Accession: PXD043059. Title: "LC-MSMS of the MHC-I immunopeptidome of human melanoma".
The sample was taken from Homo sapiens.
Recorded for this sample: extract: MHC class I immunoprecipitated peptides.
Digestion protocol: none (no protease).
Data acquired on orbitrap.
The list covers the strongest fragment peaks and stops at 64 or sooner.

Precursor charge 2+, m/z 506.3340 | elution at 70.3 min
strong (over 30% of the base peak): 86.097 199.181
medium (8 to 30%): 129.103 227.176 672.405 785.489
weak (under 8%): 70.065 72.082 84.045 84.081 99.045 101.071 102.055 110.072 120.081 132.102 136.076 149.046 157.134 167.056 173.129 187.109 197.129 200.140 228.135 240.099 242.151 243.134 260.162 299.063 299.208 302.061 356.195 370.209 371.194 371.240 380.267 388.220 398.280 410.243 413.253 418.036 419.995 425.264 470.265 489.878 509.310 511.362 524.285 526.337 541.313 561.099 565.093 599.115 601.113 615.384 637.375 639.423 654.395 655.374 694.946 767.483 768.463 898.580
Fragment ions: 86.097 immonium L/I, 199.181 a2, 227.176 b2, 785.489 y7, 672.405 y6, 398.280 internal LGKV, 72.082 immonium V, 242.151 y2-H2O, 132.102 y1, 370.209 y3-H2O, 243.134 y2-NH3, 299.208 internal LGK, 228.135 internal VQ, 84.081 immonium K-NH3, 768.463 y7-NH3, 371.194 y3-NH3, 655.374 y6-NH3, 388.220 y3, 260.162 y2, 615.384 y5, 84.045 immonium Q-NH3, 200.140 internal VQ-CO, 101.071 immonium Q, 470.265 y4-NH3, 898.580 y8, 356.195 internal VQQ, 413.253 internal GKVQ
Peptide call: ILLGKVQQL - near certain
Modifications: none
Formula: C47H86N12O12
Precursor error: +4.6 ppm
Explained intensity: 72%
Cleavages seen: 7 of 8
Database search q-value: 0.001
Order taken from the database: K5-V6